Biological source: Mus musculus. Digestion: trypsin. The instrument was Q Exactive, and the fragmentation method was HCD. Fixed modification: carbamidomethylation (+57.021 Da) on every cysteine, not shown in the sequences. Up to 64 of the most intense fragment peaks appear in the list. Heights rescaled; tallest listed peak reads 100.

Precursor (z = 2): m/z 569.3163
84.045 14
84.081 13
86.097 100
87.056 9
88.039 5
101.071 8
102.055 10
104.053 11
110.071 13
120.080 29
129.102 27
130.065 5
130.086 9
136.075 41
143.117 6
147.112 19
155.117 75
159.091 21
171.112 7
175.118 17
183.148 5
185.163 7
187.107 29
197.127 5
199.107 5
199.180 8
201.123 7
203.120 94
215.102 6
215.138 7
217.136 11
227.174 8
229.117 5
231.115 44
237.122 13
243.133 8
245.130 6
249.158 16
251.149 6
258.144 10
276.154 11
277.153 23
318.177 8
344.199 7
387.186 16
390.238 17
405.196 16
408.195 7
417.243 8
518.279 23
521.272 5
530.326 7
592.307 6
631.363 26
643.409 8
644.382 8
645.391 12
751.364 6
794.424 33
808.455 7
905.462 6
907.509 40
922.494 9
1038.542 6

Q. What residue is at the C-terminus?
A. Lysine, K.

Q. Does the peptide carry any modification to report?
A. No, none.

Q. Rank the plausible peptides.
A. VMLYLLEEK
How sure: 99%

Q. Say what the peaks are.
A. imm L/I = 86.10 | a2 = 203.12 | b2 = 231.12 | imm Y = 136.08 | y7 = 907.51 | y6 = 794.42 | y1-H2O = 129.10 | y5 = 631.36 | internal LY = 277.15 | y4 = 518.28 | y1 = 147.11 | internal LYL = 390.24 | y3-H2O = 387.19 | internal LY-CO = 249.16 | y3 = 405.20 | imm E-H2O = 84.05 | imm K-NH3 = 84.08 | y2 = 276.15 | imm M = 104.05 | internal ML-CO = 217.14 | y2-H2O = 258.14 | imm E = 102.06 | y1-NH3 = 130.09 | internal LL = 227.17 | internal LE = 243.13 | internal LL-CO = 199.18 | b3 = 344.20 | internal MLY = 408.20 | internal LE-CO = 215.14 | internal ML = 245.13 | y8 = 1038.54
Probable second peptide in the scan: TYSWDNAQVILVGNK (3+, m/z 569.96): y3 = 318.18 | y4 = 417.24 | y5 = 530.33 | y6 = 643.41